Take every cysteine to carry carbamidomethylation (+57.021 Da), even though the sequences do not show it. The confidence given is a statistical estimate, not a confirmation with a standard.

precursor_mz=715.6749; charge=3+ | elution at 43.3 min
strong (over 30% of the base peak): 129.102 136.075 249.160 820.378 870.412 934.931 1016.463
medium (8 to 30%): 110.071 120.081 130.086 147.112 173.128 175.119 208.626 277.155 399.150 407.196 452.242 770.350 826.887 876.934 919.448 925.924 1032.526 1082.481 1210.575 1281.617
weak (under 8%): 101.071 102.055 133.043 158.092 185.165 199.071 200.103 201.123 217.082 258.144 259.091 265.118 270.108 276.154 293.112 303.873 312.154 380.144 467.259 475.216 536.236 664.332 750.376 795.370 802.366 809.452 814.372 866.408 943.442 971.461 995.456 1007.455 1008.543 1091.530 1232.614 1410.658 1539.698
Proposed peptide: IYESIEEAKSEAMKEMEK (0.99)
Error: +0.5 ppm | Bonds covered: 17 of 17 | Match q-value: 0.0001 | Protein: Rho-associated protein kinase 2 (ROCK2, O75116) | Residues the ladder does not order: none
Peak identities:
mz,ion
147.11,y1
276.15,y2
407.20,y3
536.24,y4
664.33,y5
795.37,y6
866.41,y7
995.46,y8
1082.48,y9
1210.58,y10
1281.62,y11
1410.66,y12
1539.70,y13
770.35,y13²⁺
826.89,y14²⁺
870.41,y15²⁺
934.93,y16²⁺
1016.46,y17²⁺
277.16,b2
129.10,y1-H2O
130.09,y1-NH3
258.14,y2-H2O
925.92,y16-H2O²⁺
1007.46,y17-H2O²⁺
475.22,b4-H2O
249.16,a2
173.13,int SI-CO
199.07,int ES-H2O
201.12,int SI
217.08,int ES
259.09,int EE
265.12,int YE-CO
293.11,int YE
380.14,int YES
102.06,imm(E)
136.08,imm(Y)

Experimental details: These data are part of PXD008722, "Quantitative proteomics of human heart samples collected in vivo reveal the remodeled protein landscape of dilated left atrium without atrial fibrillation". Sample source (organism): Homo sapiens. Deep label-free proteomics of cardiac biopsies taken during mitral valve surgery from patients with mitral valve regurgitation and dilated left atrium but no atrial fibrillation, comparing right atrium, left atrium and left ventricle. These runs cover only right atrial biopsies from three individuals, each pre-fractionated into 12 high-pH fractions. Protease used: trypsin. Acquisition details: instrument Q Exactive, fragmentation HCD.